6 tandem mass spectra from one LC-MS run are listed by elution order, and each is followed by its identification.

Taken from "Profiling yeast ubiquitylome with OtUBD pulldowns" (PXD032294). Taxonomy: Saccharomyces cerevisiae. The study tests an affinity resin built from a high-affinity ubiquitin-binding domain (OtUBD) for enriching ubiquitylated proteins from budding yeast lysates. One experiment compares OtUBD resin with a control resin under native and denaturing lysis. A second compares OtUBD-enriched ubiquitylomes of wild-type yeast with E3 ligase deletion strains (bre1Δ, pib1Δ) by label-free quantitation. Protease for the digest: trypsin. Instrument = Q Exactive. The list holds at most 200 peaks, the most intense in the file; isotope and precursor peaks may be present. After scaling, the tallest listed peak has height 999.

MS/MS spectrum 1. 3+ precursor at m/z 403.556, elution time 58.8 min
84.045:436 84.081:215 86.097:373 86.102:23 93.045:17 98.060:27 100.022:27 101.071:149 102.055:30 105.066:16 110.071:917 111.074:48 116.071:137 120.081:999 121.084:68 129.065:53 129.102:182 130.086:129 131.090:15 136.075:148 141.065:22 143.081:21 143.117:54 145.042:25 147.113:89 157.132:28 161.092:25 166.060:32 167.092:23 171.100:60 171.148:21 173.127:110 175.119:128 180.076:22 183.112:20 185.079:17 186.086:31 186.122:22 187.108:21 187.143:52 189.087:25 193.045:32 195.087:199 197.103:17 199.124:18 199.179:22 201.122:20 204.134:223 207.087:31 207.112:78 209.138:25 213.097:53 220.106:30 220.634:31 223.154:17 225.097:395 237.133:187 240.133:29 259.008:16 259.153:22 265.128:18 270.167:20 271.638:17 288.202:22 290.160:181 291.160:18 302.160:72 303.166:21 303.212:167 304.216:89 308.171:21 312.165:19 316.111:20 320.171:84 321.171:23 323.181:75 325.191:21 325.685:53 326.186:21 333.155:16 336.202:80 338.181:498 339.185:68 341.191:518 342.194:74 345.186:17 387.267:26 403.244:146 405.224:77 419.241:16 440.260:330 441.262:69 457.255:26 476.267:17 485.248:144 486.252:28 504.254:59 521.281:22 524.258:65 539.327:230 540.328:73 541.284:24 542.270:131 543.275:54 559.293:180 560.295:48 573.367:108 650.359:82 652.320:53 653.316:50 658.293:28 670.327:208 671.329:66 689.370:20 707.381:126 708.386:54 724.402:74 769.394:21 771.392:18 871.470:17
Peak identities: 120.081 -> F immonium, 110.071 -> H immonium, 341.191 -> y3, 338.181 -> b3, 84.045 -> Q-NH3 immonium, 225.097 -> b2, 86.097 -> L/I immonium, 440.260 -> y4, 539.327 -> y5, 204.134 -> y2, 84.081 -> K-NH3 immonium, 670.327 -> b6, 195.087 -> int(HG), 237.133 -> int(VH), 129.102 -> y1-H2O, 101.071 -> Q immonium, 485.248 -> b4, 542.270 -> b5, 130.086 -> y1-NH3, 707.381 -> y7-NH3, 173.127 -> int(SI-CO), 147.113 -> y1, 320.171 -> b3-H2O, 650.359 -> y6-NH3, 336.202 -> int(VVH), 323.181 -> y3-H2O, 724.402 -> y7, 342.194 -> y3 iso1, 540.328 -> y5 iso1, 441.262 -> y4 iso1, 339.185 -> b3 iso1, 121.084 -> F immonium iso1, 671.329 -> b6 iso1, 524.258 -> b5-H2O, 171.100 -> y3^2, 543.275 -> b5 iso1, 708.386 -> y7-NH3 iso1, 652.320 -> b6-H2O, 325.685 -> y6-NH3^2, 111.074 -> H immonium iso1, 220.634 -> y4^2, 207.087 -> b2-H2O, 186.086 -> int(GQ), 486.252 -> b4 iso1, 457.255 -> a4, 209.138 -> int(VH-CO), 167.092 -> int(HG-CO), 186.122 -> y2-H2O, 769.394 -> b7, 187.108 -> y2-NH3, 326.186 -> y6-NH3^2 iso1, 270.167 -> y5^2, 201.122 -> int(SI), 183.112 -> int(SI-H2O), 871.470 -> y8, 197.103 -> a2, 271.638 -> b5^2, 333.155 -> int(FGQ), 131.090 -> y1-NH3 iso1
Match: HSIFGQVVHGK, confident, 99%
Calculated mass: 1207.6462 Da | Share of listed intensity explained: 75%

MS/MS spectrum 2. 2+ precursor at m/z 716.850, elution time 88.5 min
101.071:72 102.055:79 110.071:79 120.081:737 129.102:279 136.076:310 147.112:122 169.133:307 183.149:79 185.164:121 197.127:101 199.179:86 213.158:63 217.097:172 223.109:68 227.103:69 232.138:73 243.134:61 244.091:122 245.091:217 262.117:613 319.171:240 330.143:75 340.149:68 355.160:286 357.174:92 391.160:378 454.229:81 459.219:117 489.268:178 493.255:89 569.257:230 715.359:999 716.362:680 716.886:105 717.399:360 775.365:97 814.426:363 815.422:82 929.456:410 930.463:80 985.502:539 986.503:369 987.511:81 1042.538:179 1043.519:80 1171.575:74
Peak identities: 120.081 -> F immonium, 262.117 -> b2, 929.456 -> y8, 391.160 -> b3, 814.426 -> y7, 169.133 -> int(VP-CO), 355.160 -> int(PEQ), 129.102 -> y1-H2O, 569.257 -> int(PEQVD), 245.091 -> b2-NH3, 1042.538 -> y9, 489.268 -> y4, 147.112 -> y1, 244.091 -> int(NE), 197.127 -> int(VP), 357.174 -> int(NEL), 815.422 -> y7 iso1, 454.229 -> int(VPEQ), 930.463 -> y8 iso1, 102.055 -> E immonium, 101.071 -> Q immonium, 227.103 -> int(PE), 243.134 -> int(EL)
Match: FNELDVPEQVDK, confident, 99%
Calculated mass: 1431.6882 Da | Share of listed intensity explained: 51%

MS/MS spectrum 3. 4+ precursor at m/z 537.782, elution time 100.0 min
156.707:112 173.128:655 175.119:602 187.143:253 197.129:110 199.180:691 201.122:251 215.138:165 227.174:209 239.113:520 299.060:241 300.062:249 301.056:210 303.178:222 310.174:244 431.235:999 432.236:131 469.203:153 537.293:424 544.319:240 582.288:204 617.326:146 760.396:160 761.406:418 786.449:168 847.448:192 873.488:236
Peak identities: 431.235 -> y3, 175.119 -> y1, 239.113 -> b2, 544.319 -> y4, 303.178 -> y2, 582.288 -> b5, 469.203 -> b4, 432.236 -> y3 iso1
Match: THTEIVAVSHVAEETLQQR, fairly confident, 90%
Calculated mass: 2147.0971 Da | Share of listed intensity explained: 37%

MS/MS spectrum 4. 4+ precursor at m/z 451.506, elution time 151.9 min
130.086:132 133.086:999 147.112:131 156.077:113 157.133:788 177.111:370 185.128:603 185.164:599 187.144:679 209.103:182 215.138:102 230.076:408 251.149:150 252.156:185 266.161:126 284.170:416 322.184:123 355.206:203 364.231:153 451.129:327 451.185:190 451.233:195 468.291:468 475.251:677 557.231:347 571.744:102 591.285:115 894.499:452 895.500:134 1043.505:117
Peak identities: 157.133 -> a2, 185.128 -> b2, 468.291 -> y4, 894.499 -> y8, 284.170 -> y2, 355.206 -> y3, 364.231 -> int(ILH), 895.500 -> y8 iso1, 130.086 -> y1-NH3, 147.112 -> y1, 266.161 -> y2-H2O, 322.184 -> int(LAH), 1043.505 -> y9
Match: LALVILHC[+45.9877]PDTILAHK, fairly confident, 90%
Calculated mass: 1801.9947 Da | Share of listed intensity explained: 40%

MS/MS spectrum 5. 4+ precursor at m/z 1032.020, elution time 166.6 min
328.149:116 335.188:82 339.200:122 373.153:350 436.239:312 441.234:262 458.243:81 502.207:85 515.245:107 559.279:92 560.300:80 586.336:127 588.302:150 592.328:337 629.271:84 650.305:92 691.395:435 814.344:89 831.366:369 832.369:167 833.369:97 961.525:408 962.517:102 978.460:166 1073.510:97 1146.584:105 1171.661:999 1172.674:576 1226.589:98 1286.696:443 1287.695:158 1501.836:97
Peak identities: 1171.661 -> y12, 1172.674 -> y12 iso1, 1286.696 -> y13, 691.395 -> y7, 961.525 -> y10, 831.366 -> b8, 373.153 -> int(PM[+15.9949]Q), 592.328 -> y6, 436.239 -> y4, 441.234 -> int(PTEL), 832.369 -> b8 iso1, 1287.695 -> y13 iso1, 588.302 -> int(PTELF), 586.336 -> y12^2, 339.200 -> int(PLQ), 328.149 -> int(PTE), 515.245 -> b5, 1226.589 -> b12, 833.369 -> b8 iso2, 814.344 -> b8-NH3, 335.188 -> y3
Match: DTLNAMNAPLQGYPTELFPM[+15.9949]QLYTLDPLGNVVGVTSTK, fairly confident, 90%
Calculated mass: 4124.0486 Da | Share of listed intensity explained: 84%

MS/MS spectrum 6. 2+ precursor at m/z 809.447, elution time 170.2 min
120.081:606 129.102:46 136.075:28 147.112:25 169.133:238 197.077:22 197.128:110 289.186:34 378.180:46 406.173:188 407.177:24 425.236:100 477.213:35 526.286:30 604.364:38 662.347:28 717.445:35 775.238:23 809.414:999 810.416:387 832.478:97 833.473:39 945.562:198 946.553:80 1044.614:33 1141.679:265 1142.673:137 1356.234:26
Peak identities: 120.081 -> F immonium, 1141.679 -> y11, 169.133 -> int(PV-CO), 945.562 -> y9, 406.173 -> b3, 1142.673 -> y11 iso1, 197.128 -> int(PV), 425.236 -> int(PVID), 832.478 -> y8, 378.180 -> a3, 129.102 -> y1-H2O, 604.364 -> y6, 477.213 -> b4, 717.445 -> y7, 289.186 -> y3, 1044.614 -> y10, 147.112 -> y1, 407.177 -> b3 iso1
Match: [-17.0265]-QFFAPVIDITTLAAK, confident, 99%
Calculated mass: 1616.8814 Da | Share of listed intensity explained: 58%